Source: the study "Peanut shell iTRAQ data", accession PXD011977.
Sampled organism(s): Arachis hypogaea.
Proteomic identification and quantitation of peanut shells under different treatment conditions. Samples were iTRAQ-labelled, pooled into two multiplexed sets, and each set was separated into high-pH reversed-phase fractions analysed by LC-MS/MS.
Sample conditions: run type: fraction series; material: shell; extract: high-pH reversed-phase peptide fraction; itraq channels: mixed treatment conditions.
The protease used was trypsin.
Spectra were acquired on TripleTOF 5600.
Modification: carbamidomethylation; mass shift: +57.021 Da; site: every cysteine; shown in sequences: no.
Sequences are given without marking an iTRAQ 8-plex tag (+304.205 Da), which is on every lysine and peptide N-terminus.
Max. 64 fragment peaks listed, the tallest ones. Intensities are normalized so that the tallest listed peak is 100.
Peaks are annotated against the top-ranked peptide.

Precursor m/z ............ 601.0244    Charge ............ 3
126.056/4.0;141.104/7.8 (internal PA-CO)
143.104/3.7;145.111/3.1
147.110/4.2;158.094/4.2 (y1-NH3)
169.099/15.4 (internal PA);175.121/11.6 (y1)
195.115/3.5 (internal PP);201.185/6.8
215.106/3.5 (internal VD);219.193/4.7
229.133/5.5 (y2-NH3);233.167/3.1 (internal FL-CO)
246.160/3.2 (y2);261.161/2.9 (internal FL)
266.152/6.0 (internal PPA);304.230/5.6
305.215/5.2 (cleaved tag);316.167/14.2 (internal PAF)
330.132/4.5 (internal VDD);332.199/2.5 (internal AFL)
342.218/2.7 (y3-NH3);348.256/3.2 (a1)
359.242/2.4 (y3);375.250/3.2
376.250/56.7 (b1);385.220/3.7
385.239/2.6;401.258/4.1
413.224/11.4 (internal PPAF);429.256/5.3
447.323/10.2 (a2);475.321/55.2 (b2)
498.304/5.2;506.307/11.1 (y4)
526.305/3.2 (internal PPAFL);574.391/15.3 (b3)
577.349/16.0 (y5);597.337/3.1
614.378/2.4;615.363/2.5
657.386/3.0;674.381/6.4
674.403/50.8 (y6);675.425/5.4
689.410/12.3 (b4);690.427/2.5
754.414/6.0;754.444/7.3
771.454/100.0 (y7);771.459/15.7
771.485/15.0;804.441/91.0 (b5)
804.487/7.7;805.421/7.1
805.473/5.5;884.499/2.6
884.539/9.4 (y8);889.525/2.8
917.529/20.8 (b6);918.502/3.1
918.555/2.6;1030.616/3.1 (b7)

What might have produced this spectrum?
{"AVVDDILPPAFLAR": "99%"}

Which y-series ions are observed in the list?
y1, y2, y3, y4, y5, y6, y7 and y8.

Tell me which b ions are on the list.
b1, b2, b3, b4, b5, b6 and b7.

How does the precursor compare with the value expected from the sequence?
Expected m/z 601.0224; deviation +3.4 ppm.

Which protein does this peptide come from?
MI domain-containing protein (Ahy_B01g054119, A0A445ATC1), residues 229 to 242; number of other genes with the same peptide: 1.